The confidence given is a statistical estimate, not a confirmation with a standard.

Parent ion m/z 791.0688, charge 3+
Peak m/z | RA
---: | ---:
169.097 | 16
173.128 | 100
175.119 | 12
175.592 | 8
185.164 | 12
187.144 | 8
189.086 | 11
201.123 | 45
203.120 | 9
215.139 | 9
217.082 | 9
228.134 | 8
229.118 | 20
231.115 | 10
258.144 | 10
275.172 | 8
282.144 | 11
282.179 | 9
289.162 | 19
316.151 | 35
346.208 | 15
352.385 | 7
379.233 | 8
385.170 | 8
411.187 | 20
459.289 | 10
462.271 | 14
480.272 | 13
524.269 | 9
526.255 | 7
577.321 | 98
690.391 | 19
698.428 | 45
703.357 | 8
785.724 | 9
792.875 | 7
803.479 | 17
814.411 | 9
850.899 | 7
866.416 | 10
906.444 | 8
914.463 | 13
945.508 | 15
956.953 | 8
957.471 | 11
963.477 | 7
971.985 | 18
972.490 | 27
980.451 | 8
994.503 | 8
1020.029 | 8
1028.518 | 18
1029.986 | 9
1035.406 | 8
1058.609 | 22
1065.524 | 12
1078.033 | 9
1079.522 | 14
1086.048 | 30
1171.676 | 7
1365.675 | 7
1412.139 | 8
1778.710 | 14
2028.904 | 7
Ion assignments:
ion	m/z
y2	275.172
y3	346.208
y4	459.289
y6	703.357
y7	866.416
y8	994.503
y9	1065.524
y14^2	814.411
y16^2	914.463
y17^2	971.985
y18^2	1028.518
y19^2	1086.048
b2	201.123
b3	316.151
b10	1079.522
b17^2	956.953
y2-17	258.144
y9-18^2	524.269
y17-17^2	963.477
y18-17^2	1020.029
b5-18	526.255
a2	173.128
internal-LD	229.118
y17^2 13C	972.490
Candidate peptides:
1. SLDLDSIIAEVKAQYEDIAQK plus a sodium ion in place of a proton (+21.982 Da), site not determined: 0.90
Organism: Homo sapiens
Observed mass: 2370.185 Da

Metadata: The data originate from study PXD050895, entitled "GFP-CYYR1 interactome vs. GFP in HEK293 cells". Taxonomy: Homo sapiens. Proteins were proteolysed with trypsin. Peptides were fragmented with HCD and the spectra were recorded on Q Exactive HF-X.